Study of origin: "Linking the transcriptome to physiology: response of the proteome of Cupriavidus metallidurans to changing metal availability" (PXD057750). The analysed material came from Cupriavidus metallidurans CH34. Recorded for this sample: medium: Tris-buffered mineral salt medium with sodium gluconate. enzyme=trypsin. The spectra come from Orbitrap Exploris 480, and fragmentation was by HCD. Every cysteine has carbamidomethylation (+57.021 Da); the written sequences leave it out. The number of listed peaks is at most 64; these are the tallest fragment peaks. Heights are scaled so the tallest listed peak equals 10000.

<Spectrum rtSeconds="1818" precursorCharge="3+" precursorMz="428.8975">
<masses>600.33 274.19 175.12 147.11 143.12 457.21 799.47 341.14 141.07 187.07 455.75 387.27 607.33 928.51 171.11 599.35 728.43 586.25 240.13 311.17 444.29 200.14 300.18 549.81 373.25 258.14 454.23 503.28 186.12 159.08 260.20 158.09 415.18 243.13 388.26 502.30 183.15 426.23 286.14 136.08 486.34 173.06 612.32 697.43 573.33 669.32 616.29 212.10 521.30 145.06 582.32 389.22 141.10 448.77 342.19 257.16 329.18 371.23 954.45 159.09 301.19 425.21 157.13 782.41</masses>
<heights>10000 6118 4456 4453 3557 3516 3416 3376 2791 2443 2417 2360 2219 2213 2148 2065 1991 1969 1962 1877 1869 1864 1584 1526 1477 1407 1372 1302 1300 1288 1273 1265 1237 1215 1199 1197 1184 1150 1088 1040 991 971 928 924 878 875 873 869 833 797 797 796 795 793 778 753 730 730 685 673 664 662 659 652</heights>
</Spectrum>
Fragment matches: 600.33: y5, 147.11: y1, 799.47: y7, 341.14: int PDQ, 187.07: b2, 455.75: y8-H2O 2+, 607.33: y11 2+, 928.51: y8, 728.43: y6, 311.17: int EAK-H2O, 549.81: y10 2+, 454.23: int PDQI, 503.28: y4, 159.08: a2, 260.20: y2, 415.18: int N[Deamidated]GLE, 388.26: y3, 426.23: int EAKP, 286.14: int N[Deamidated]GL, 521.30: y9 2+, 582.32: y5-H2O, 329.18: int EAK, 371.23: y3-NH3, 782.41: b8
Peptide matches:
  AN[Deamidated]GLEAKPDQIK (almost certain)
Molecular formula: C55H93N15O20
Calculated mass: 1283.6721 Da
Precursor mass error: -1.1 ppm
Share of listed intensity explained: 45%
Bond coverage: 11 of 11
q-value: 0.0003
Taxon: Cupriavidus metallidurans
Precursor neutral mass: 1283.671 Da
Order not fixed by the main ion series: none